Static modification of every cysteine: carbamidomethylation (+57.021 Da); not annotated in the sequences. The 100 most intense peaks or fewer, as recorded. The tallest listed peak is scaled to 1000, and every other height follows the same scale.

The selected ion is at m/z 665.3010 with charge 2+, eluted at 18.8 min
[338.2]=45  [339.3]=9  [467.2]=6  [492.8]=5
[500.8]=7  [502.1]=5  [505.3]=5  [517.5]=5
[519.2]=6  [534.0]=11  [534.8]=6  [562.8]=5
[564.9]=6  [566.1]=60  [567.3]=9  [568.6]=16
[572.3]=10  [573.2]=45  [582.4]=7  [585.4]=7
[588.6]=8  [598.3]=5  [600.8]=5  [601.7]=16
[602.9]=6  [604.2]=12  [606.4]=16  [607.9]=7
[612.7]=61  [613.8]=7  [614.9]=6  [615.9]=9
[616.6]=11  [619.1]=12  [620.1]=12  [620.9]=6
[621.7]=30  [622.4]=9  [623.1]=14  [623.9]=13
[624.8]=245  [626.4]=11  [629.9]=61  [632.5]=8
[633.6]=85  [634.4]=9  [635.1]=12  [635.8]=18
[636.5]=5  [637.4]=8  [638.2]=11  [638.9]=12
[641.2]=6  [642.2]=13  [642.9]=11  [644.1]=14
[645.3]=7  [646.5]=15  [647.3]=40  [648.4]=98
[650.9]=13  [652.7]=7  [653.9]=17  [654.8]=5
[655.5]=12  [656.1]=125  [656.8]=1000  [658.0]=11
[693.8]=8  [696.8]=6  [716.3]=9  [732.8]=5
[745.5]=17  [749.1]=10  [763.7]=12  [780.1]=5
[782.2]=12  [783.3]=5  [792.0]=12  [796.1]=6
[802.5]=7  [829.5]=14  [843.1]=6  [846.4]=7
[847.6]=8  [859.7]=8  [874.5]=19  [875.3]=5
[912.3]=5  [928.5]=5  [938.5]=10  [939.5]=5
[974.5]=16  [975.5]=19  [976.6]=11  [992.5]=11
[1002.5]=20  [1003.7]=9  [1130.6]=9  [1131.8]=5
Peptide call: QAKQEM(+15.99)MEYR, 70% or QAKQEMM(+15.99)EYR, 25%
The fragments leave the site open.
From protein: Desmin (Des, P31001); Protein's organism: Mus musculus
Marked peaks, taking the likeliest candidate: 338.2 y2 +YR, 1002.5 y7, 566.1 y8(2+) +K, 656.1 p-H2O(2+), 1003.7 y7 isotope

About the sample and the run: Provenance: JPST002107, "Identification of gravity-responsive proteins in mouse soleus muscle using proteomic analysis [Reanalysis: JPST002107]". The sample material stems from Mus musculus. The digest was prepared with trypsin. Recorded with CID fragmentation (instrument: LTQ Orbitrap Elite). Expect fragment mass errors of up to 0.5 m/z.